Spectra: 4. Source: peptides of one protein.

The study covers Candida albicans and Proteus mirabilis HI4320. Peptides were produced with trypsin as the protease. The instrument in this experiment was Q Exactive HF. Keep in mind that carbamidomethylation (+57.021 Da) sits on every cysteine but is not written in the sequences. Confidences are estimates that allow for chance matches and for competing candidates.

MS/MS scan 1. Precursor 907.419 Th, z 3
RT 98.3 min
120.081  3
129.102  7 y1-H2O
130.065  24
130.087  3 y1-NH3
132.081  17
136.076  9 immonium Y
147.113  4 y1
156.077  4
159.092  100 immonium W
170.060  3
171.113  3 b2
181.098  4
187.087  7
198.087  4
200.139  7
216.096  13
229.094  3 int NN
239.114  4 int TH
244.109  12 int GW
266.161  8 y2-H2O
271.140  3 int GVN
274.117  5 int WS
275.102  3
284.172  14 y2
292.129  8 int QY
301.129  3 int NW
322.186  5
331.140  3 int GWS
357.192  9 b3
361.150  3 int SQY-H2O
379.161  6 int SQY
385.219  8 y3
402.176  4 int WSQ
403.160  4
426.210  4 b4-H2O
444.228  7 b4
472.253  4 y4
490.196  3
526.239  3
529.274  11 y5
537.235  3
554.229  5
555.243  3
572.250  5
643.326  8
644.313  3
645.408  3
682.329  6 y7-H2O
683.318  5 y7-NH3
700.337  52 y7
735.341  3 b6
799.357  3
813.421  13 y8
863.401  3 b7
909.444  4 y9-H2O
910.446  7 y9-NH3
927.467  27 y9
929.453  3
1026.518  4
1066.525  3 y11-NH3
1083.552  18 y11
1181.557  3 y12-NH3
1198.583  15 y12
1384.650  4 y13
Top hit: LGWSQYQSTGNNWDGVNIGNGSTHK
Match confidence: 0.99

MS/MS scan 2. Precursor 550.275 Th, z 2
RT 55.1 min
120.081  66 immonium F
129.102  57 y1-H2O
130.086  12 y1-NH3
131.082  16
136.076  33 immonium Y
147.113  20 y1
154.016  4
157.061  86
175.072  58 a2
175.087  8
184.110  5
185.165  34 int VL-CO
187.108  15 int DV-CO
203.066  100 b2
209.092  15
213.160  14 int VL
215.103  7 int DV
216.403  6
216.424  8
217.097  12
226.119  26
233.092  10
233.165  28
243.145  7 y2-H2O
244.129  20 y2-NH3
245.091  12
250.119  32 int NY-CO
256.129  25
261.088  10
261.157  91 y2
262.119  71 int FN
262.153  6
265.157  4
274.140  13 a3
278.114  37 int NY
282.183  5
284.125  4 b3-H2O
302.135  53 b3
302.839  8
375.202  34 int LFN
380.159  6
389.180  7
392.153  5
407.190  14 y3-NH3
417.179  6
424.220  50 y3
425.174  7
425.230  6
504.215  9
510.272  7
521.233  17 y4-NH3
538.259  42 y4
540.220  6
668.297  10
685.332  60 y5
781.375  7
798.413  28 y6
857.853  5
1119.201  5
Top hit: SDVLFNYNK
Match confidence: 0.99

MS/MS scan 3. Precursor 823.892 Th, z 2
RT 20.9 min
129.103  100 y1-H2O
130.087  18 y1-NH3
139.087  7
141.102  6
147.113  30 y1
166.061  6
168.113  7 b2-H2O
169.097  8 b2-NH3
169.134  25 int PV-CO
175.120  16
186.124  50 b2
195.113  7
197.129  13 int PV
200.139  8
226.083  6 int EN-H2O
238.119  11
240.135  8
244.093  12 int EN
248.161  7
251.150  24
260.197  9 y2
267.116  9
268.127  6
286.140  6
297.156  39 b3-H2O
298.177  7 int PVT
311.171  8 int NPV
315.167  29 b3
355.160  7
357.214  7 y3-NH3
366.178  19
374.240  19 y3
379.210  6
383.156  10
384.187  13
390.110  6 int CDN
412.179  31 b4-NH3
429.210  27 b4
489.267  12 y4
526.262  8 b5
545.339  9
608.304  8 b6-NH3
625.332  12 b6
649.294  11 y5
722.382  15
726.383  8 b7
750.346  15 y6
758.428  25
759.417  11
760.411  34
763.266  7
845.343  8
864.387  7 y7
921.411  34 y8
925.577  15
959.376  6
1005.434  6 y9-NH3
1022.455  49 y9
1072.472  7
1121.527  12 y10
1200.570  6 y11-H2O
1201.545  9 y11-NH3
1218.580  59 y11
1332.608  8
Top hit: GKENPVTGNTCDNIK
Match confidence: 0.99

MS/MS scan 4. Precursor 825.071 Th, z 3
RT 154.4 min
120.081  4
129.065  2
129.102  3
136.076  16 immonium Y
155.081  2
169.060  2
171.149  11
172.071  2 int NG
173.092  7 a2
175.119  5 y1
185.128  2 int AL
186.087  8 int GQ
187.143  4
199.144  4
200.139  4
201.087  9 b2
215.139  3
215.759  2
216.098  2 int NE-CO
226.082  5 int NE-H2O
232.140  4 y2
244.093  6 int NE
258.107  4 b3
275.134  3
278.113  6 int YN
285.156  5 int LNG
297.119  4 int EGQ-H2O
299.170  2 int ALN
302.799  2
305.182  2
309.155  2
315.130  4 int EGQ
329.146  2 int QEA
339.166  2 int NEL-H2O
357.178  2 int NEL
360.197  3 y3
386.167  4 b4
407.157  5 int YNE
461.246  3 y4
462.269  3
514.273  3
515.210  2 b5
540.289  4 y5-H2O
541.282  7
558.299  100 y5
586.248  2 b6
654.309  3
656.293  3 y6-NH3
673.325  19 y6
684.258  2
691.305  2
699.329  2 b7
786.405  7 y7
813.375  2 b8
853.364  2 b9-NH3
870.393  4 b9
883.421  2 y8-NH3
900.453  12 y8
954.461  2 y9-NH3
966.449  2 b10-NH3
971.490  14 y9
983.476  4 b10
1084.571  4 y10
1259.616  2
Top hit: AEGQEALNGLYNELANIDPTQGR
Match confidence: 0.99

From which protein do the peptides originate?
Outer membrane protein A (ompA, B4EVD6, Proteus mirabilis).

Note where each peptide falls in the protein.
LGWSQYQSTGNNWDGVNIGNGSTHK (34-58), SDVLFNYNK (235-243), AEGQEALNGLYNELANIDPTQGR (248-270), GKENPVTGNTCDNIK (317-331).

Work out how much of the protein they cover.
Of the 362 residues in the protein, the peptides cover 72, or 20%.